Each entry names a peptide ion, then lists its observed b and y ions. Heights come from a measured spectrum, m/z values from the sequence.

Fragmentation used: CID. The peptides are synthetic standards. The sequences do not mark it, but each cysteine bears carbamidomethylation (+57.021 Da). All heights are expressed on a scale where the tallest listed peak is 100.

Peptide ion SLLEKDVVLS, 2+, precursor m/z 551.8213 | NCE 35
201.1234 10 b2
219.1339 21 y2
314.2074 5 b3
318.2024 3 y3
442.7580 15 b8++
443.2500 7 b4
451.7633 15 y8++
499.3000 100 b9++
508.3053 1 y9++
532.2977 1 y5
571.3450 3 b5
660.3926 4 y6
686.3719 1 b6
785.4404 10 b7
789.4352 11 y7
884.5088 67 b8
902.5193 21 y8
997.5928 6 b9

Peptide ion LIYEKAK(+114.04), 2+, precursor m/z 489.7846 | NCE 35
227.1754 24 b2
261.1557 3 y1
359.7103 3 b6++
376.7005 15 y5++
390.2387 7 b3
433.2425 16 y6++
460.2878 8 y3
519.2813 2 b4
589.3304 11 y4
647.3763 1 b5
718.4134 2 b6
752.3937 100 y5
865.4778 3 y6

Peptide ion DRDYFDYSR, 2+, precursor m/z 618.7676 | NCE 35
272.1353 2 b2
387.1623 6 b3
425.2143 51 y3
540.2413 3 y4
561.2542 100 y8++
687.3097 4 y5
697.2940 10 b5
812.3210 52 b6
850.3730 10 y6
965.4000 7 y7
975.3843 3 b7
1062.4163 4 b8

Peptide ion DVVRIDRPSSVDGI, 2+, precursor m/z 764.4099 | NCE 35
470.2722 1 b4
563.3042 1 b10++
583.3562 2 b5
612.8384 6 b11++
670.3519 100 b12++
674.3356 3 y7
698.3832 23 b6
706.8964 24 y13++
830.4366 15 y8
854.4843 2 b7
945.4636 1 y9
1058.5476 2 y10

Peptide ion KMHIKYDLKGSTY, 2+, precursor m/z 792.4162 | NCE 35
260.1427 6 b2
283.1288 3 y2
392.1978 3 y7++
397.2016 11 b3
401.2256 1 b6++
427.1823 3 y4
473.7295 1 y8++
510.2857 36 b4
515.2811 4 b8++
537.7769 3 y9++
555.2773 21 y5
579.3286 38 b9++
594.3190 14 y10++
607.8394 16 b10++
638.3807 38 b5
651.3553 27 b11++
662.8484 51 y11++
668.3614 59 y6
701.8792 88 b12++
728.3687 88 y12++
783.3883 100 y7
801.4440 6 b6
916.4709 58 b7
946.4517 44 y8
1029.5551 29 b8
1074.5466 66 y9
1157.6499 37 b9
1187.6306 27 y10
1214.6714 34 b10
1301.7035 3 b11
1324.6896 14 y11
1455.7301 6 y12

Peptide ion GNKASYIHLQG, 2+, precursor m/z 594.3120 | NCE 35
204.0979 4 y2
300.1666 3 b3
317.1819 5 y3
371.2037 12 b4
436.2247 7 b8++
444.7323 1 y8++
454.2408 22 y4
458.2358 4 b5
492.7667 9 b9++
508.7798 18 y9++
556.7960 47 b10++
565.8013 5 y10++
567.3250 20 y5
621.2991 7 b6
730.3882 9 y6
734.3832 16 b7
817.4203 100 y7
871.4421 15 b8
888.4574 41 y8
984.5261 19 b9
1016.5524 2 y9

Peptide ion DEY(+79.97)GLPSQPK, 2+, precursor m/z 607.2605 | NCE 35
244.1656 5 y2
245.0768 4 b2
372.2242 3 y3
459.2562 3 y4
488.1065 10 b3
545.1279 10 b4
549.7470 24 y9++
556.3090 100 y5
658.2120 34 b5
669.3930 3 y6
726.4145 15 y7
755.2648 1 b6
842.2968 2 b7
969.4442 16 y8
970.3553 12 b8
1067.4081 1 b9

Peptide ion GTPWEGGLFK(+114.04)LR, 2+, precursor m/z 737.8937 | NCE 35
256.1292 1 b3
288.2030 2 y2
530.3409 5 y3
571.2511 3 b5
610.3328 2 y9++
658.8591 100 y10++
677.4093 7 y4
685.2940 1 b7
709.3830 6 y11++
790.4934 2 y5
798.3781 1 b8
847.5148 4 y6
904.5363 17 y7
945.4465 4 b9
1033.5789 6 y8
1187.5844 2 b10
1219.6582 1 y9
1300.6685 2 b11

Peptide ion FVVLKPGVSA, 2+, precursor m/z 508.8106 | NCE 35
177.0870 4 y2
247.1441 38 b2
276.1554 1 y3
346.2125 15 b3
385.7422 11 y8++
420.7707 2 b8++
430.2296 15 y5
435.2764 5 y9++
459.2966 14 b4
464.2867 9 b9++
558.3246 28 y6
587.3915 6 b5
671.4086 34 y7
684.4443 2 b6
741.4658 2 b7
770.4771 100 y8
840.5342 14 b8
869.5455 2 y9

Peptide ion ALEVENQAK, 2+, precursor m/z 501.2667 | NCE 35
147.1128 2 y1
185.1284 43 b2
218.1499 7 y2
295.1506 2 y5++
314.1711 33 b3
346.2085 5 y3
409.2061 31 y7++
413.2395 21 b4
460.2514 29 y4
465.7482 11 y8++
542.2820 10 b5
589.2940 64 y5
656.3250 2 b6
688.3624 82 y6
784.3835 5 b7
817.4050 100 y7
855.4207 9 b8

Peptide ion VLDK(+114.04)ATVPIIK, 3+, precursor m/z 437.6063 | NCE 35
147.1128 2 y1
213.1598 17 b2
235.6705 31 y4++
260.1969 3 y2
285.6659 9 b4++
321.1845 18 b5++
328.1867 5 b3
335.7285 9 y6++
371.7083 19 b6++
373.2809 5 y3
421.2425 31 b7++
470.3337 100 y4
492.3160 4 y8++
526.3110 1 b9++
549.8295 52 y9++
569.4021 18 y5
570.3246 8 b4
582.8530 3 b10++
606.3715 11 y10++
641.3617 10 b5
670.4498 23 y6
741.4869 2 y7
742.4094 9 b6
841.4778 8 b7

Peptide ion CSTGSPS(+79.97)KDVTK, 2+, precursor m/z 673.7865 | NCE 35
248.1605 51 y2
347.2289 100 y3
349.1176 4 b3
406.1391 12 b4
427.7046 19 y7++
443.1622 5 b8++
462.2558 53 y4
471.2206 5 y8++
493.1711 10 b5
499.7314 19 y9++
550.2099 82 b10++
590.2239 2 b6
590.3508 72 y5
593.7712 38 y11++
600.7338 10 b11++
757.3492 50 y6
854.4019 73 y7
885.3172 23 b8
941.4340 3 y8
998.4554 14 y9
1000.3442 32 b9
1099.5031 38 y10
1200.4602 10 b11

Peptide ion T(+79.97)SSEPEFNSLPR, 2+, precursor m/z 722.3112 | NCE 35
269.0533 6 b2
272.1717 31 y2
356.0854 2 b3
385.2558 8 y3
431.7245 1 y7++
472.2878 13 y4
480.2509 8 y8++
485.1279 11 b4
544.7722 10 y9++
582.1807 1 b5
586.3307 17 y5
588.2882 13 y10++
631.8042 3 y11++
711.2233 3 b6
733.3992 8 y6
858.2917 4 b7
862.4418 1 y7
959.4945 100 y8
972.3347 3 b8
1059.3667 2 b9
1088.5371 8 y9
1172.4507 19 b10
1175.5691 4 y10
1262.6012 1 y11

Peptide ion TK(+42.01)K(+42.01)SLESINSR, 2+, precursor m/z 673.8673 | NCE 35
262.1510 3 y2
376.1939 9 y3
386.2160 1 b6++
429.7320 1 b7++
442.2660 3 b3
486.2740 2 b8++
489.2780 6 y4
529.2980 8 b4
543.2955 2 b9++
576.3100 33 y5
586.8115 2 b10++
623.3435 1 y10++
642.3821 13 b5
705.3526 24 y6
771.4247 6 b6
818.4366 25 y7
858.4567 2 b7
905.4687 100 y8
971.5408 4 b8
1085.5837 3 b9
1172.6157 1 b10